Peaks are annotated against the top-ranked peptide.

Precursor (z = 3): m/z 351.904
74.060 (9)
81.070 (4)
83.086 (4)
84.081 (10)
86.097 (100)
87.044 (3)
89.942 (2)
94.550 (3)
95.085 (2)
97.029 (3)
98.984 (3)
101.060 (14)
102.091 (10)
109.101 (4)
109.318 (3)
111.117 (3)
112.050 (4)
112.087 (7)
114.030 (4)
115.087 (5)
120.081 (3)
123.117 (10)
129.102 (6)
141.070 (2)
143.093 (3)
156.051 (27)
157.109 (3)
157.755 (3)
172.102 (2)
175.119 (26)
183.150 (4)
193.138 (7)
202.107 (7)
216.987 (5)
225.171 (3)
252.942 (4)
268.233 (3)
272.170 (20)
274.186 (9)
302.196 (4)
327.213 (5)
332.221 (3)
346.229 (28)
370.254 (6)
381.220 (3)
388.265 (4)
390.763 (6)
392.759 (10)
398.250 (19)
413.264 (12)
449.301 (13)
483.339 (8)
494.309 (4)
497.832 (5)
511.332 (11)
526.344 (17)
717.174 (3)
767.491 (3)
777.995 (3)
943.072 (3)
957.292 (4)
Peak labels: 86.097 (immonium L/I), 346.229 (prec-NH3^3), 175.119 (y1), 398.250 (b4), 526.344 (y4-NH3), 449.301 (y8^2), 413.264 (y3-NH3), 511.332 (b5), 392.759 (y7^2), 274.186 (y2), 483.339 (a5), 112.087 (immonium R-NH3), 390.763 (b7^2), 370.254 (a4), 327.213 (b3), 494.309 (b5-NH3), 767.491 (y7-NH3), 381.220 (b4-NH3), 157.109 (y1-H2O)
Peptide matches:
  RLGAIIRVR [high]
PTMs: none; Elemental formula: C46H88N18O10; Calculated monoisotopic mass: 1052.6931 Da; Explained intensity: 56%; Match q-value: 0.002; Protein match: Low-density lipoprotein receptor-related protein 2 (LRP2, P98164); Protein positions: 932-940; Species: Homo sapiens; Residues whose order the peaks leave open: I6-R7

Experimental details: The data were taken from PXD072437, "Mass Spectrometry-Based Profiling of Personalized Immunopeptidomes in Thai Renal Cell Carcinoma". Species sampled: Homo sapiens. Recorded for this sample: material: kidney tumour tissue; clinical group: renal cell carcinoma; extract: HLA class I immunopeptides (W6/32 immunoprecipitation); fraction: 2. Digestion protocol: none (no protease). The instrument was Q Exactive HF.